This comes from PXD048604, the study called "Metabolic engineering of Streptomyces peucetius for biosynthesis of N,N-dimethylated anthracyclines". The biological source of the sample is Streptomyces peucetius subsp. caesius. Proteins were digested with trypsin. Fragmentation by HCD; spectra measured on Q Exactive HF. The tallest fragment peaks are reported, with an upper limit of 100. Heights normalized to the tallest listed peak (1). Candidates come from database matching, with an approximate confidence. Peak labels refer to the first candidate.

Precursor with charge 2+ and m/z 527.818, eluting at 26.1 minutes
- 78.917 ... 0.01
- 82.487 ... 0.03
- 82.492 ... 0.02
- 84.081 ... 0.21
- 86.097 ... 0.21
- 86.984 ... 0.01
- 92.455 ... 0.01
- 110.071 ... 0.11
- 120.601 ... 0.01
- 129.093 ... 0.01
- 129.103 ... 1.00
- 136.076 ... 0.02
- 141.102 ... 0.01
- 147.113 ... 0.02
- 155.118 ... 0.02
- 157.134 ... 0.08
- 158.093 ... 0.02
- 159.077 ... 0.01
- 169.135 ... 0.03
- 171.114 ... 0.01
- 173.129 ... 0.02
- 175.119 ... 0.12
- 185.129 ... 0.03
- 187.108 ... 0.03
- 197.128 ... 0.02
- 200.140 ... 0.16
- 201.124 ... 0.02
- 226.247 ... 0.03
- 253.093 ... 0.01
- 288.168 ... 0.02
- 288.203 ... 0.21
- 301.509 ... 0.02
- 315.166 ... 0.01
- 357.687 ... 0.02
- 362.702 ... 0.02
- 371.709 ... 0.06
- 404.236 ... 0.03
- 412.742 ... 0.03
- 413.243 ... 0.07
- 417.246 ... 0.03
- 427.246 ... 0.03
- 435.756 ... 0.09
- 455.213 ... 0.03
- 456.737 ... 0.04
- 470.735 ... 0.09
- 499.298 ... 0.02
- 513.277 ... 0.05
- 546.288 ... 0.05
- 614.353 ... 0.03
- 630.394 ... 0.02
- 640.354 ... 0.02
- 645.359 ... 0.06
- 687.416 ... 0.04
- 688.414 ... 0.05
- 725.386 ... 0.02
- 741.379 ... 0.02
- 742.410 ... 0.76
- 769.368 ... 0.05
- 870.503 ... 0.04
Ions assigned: 742.41 [y6], 288.20 [y2], 86.10 [imm. L/I], 84.08 [imm. K-NH3], 200.14 [AK internal], 175.12 [y1], 435.76 [y7^2+], 157.13 [a2], 371.71 [y6^2+], 645.36 [y5], 546.29 [y4], 870.50 [y7], 417.25 [y3], 427.25 [y7-NH3^2+], 185.13 [b2], 455.21 [PVEE internal], 158.09 [y1-NH3], 197.13 [b4-NH3^2+], 725.39 [y6-NH3], 362.70 [y6-H2O^2+]
Likeliest peptide: LAKPVEELR
Probability: 0.99
Calculated mass: 1053.6182 Da
Share of listed intensity explained: 52%
Protein match: Putative cytochrome P450 (cyp7863, Q70AS3)
Protein's organism: Streptomyces peucetius
Observed mass: 1053.621 Da
Residues whose order the peaks leave open: L1-A2